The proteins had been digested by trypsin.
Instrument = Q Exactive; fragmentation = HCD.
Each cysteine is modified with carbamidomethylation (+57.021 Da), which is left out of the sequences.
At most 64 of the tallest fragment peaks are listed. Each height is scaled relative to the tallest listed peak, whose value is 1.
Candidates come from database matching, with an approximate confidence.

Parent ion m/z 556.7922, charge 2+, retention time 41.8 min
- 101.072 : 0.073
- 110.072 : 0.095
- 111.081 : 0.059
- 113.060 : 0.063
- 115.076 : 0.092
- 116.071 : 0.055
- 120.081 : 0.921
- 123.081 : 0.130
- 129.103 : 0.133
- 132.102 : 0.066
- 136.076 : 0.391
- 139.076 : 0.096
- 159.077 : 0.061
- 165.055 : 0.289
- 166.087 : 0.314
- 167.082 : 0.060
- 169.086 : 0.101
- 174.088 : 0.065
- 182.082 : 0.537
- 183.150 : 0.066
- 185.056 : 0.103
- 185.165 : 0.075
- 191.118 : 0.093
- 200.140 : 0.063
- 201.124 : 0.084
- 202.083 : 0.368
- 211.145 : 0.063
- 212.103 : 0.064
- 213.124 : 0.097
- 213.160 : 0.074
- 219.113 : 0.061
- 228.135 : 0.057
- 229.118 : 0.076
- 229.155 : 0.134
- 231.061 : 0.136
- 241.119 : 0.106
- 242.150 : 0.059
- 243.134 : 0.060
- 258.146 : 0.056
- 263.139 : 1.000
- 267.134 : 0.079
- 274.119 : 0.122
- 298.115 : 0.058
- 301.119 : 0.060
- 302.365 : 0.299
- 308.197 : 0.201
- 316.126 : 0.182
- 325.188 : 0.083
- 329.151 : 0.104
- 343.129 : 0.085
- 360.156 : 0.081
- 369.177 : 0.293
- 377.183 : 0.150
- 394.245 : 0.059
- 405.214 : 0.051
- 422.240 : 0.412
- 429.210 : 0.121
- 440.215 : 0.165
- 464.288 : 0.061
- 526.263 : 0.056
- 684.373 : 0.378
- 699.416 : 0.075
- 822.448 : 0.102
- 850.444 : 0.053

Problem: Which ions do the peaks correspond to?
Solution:
166.087	y1
263.139	y2
377.183	y3
684.373	y6
202.083	b2
316.126	b3
429.210	b4
526.263	b5
850.444	b8
360.156	y3-NH3
185.056	b2-NH3
298.115	b3-H2O
174.088	a2
822.448	a8
308.197	int. LPP
325.188	int. NLP
422.240	int. NLPP
120.081	F immonium

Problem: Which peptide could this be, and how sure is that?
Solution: NSNLPPINPF
Conf.: 99%